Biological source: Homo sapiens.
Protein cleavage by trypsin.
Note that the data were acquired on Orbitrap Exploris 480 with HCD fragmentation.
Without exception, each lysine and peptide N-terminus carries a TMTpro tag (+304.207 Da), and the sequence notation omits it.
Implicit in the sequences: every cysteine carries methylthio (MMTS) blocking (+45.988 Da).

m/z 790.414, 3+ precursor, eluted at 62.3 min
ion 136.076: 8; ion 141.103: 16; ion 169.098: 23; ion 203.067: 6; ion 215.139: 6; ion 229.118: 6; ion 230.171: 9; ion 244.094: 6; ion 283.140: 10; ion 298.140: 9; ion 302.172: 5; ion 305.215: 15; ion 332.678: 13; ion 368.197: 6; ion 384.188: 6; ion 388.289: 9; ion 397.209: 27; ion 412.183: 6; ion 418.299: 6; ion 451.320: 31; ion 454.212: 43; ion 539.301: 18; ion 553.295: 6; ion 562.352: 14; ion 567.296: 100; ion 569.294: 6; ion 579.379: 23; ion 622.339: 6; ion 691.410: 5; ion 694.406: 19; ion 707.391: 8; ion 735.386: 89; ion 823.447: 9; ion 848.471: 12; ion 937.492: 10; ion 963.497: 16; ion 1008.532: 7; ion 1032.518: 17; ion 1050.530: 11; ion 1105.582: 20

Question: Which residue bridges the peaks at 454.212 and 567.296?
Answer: The residue matching the gap of 113.084 is leucine or isoleucine (L/I), residue mass 113.084.

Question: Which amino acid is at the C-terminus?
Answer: Lysine, i.e. K.

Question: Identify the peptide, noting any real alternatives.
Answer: CIPALDSLTPANEDQK [99%]

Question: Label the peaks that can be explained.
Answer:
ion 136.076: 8 ?; ion 141.103: 16 internal-PA-CO; ion 169.098: 23 internal-PA; ion 203.067: 6 internal-DS; ion 215.139: 6 internal-LT; ion 229.118: 6 internal-LD; ion 230.171: 9 ?; ion 244.094: 6 internal-NE; ion 283.140: 10 internal-PAN; ion 298.140: 9 ?; ion 302.172: 5 internal-SLT; ion 305.215: 15 intact tag; ion 332.678: 13 ?; ion 368.197: 6 ?; ion 384.188: 6 internal-TPAN; ion 388.289: 9 ?; ion 397.209: 27 internal-PALD; ion 412.183: 6 internal-PANE; ion 418.299: 6 ?; ion 451.320: 31 y1; ion 454.212: 43 b1; ion 539.301: 18 a2; ion 553.295: 6 y7^2; ion 562.352: 14 y2-NH3; ion 567.296: 100 b2; ion 569.294: 6 ?; ion 579.379: 23 y2; ion 622.339: 6 ?; ion 691.410: 5 ?; ion 694.406: 19 y3; ion 707.391: 8 a4; ion 735.386: 89 b4; ion 823.447: 9 y4; ion 848.471: 12 b5; ion 937.492: 10 y5; ion 963.497: 16 b6; ion 1008.532: 7 y6; ion 1032.518: 17 b7-H2O; ion 1050.530: 11 b7; ion 1105.582: 20 y7

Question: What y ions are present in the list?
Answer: y1, y2, y3, y4, y5, y6 and y7.

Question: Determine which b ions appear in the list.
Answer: b1, b2, b4, b5, b6 and b7.

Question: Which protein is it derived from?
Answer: 60 kDa heat shock protein, mitochondrial (HSPD1, P10809), residues 447 to 462.